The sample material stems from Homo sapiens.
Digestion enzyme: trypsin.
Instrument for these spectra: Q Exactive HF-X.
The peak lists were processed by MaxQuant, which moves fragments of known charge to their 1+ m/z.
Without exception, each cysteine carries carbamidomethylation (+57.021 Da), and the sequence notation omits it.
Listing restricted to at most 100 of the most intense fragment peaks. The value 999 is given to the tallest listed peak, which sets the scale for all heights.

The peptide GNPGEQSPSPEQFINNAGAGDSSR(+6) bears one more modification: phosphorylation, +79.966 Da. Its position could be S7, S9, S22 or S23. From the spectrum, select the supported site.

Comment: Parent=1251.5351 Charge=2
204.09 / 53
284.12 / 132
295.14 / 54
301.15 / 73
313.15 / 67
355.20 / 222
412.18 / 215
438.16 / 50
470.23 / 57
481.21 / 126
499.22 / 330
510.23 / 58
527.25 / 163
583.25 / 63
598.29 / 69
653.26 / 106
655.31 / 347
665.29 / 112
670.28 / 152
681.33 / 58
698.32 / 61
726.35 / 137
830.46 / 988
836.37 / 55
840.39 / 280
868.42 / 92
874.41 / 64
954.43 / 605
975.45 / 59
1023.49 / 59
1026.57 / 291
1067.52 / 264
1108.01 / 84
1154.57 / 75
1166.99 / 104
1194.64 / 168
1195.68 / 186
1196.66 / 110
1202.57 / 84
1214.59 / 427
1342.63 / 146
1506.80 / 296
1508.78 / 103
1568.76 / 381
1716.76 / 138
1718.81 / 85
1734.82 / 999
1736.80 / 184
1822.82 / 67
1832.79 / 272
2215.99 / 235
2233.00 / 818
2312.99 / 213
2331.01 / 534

The assignment to S9 agrees with b7 at 670.28 and y17 at 1832.79, while the assignment to S7 does not. Judged by y10 at 954.43, y12 at 1214.59 and y15 at 1568.76, the fit is to S9 and not to S22. It is S9, and not S23, that fits y10 at 954.43, y12 at 1214.59 and y15 at 1568.76. S9 bears the modification, and the peptide is GNPGEQSPS(ph)PEQFINNAGAGDSSR(+6).

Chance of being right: 99%
Identified fragments:
355.20 y3
470.23 y4
527.25 y5
598.29 y6
655.31 y7
726.35 y8
840.39 y9
954.43 y10
1067.52 y11
1214.59 y12
1342.63 y13
1568.76 y15
1832.79 y17
2331.01 y22
583.25 b6
670.28 b7
510.23 y5-NH3
1734.82 y17-H3PO4
975.45 y19-H3PO4(2+)
2233.00 y22-H3PO4
2312.99 y22-H2O
438.16 b5-NH3
653.26 b7-NH3
836.37 b9-H3PO4
284.12 int(PGE)
313.15 int(QSP)
412.18 int(PGEQ)
499.22 int(PGEQS)